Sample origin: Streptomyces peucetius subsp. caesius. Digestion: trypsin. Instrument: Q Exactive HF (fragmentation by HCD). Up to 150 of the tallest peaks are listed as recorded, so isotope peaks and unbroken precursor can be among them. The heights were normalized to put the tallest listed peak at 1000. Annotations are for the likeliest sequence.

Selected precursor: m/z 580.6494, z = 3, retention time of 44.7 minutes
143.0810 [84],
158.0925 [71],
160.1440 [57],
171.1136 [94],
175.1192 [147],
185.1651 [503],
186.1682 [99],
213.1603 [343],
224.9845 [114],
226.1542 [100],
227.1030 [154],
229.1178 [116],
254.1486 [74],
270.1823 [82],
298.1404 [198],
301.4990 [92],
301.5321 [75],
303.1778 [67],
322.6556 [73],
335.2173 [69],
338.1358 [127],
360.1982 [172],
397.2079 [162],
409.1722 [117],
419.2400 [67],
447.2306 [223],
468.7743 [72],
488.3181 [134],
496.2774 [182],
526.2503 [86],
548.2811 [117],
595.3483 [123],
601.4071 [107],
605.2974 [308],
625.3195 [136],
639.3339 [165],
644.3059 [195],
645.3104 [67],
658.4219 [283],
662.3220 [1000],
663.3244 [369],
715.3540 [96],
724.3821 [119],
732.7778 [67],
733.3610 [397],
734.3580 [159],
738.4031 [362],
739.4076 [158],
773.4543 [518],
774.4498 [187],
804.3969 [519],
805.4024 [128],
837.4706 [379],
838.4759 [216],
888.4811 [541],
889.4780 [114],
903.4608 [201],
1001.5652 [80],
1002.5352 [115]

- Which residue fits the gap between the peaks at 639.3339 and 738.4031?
  A residue mass of 99.0684, that of valine (V), matches the observed gap of 99.0692.

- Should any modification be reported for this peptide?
  No reportable modification.

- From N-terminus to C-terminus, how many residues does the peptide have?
  The peptide has 19 residues.

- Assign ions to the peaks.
  m/z 175.1192: y1 +R
m/z 303.1778: y3 +AG
m/z 360.1982: y4 +G
m/z 447.2306: y5 +S
m/z 548.2811: y6 +T
m/z 605.2974: y7 +G
m/z 662.3220: y8 +G
m/z 733.3610: y9 +A
m/z 804.3969: y10 +A
m/z 903.4608: y11 +V
m/z 1002.5352: y12 +V
m/z 213.1603: b2 +LV
m/z 639.3339: b6
m/z 738.4031: b7 +V
m/z 837.4706: b8 +V
m/z 158.0925: y1-NH3
m/z 644.3059: y8-H2O
m/z 322.6556: y8-H2O²⁺
m/z 715.3540: y9-H2O
m/z 185.1651: a2
m/z 143.0810: internal AA
m/z 171.1136: internal AV
m/z 227.1030: internal EP
m/z 229.1178: internal VE
m/z 270.1823: internal AVV
m/z 298.1404: internal PEA
m/z 397.2079: internal PEAV
m/z 496.2774: internal PEAVV
m/z 595.3483: internal PEAVVV
m/z 186.1682: a2 M+1
m/z 645.3104: y8-H2O M+1
m/z 663.3244: y8 M+1
m/z 734.3580: y9 M+1
m/z 739.4076: b7 M+1
m/z 805.4024: y10 M+1
m/z 838.4759: b8 M+1

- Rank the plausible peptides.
  LVEPEAVVVAAGGTSGAGR
How sure: 0.99

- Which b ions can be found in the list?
  b2, b6, b7 and b8.

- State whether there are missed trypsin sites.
  There are none.

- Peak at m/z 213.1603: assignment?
  That's b2 at m/z 213.1603, in other words the first 2 residues (LV), charge 1+.

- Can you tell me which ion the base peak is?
  m/z 662.3220 corresponds to y8, i.e. the last 8 residues (GGTSGAGR), charge 1+.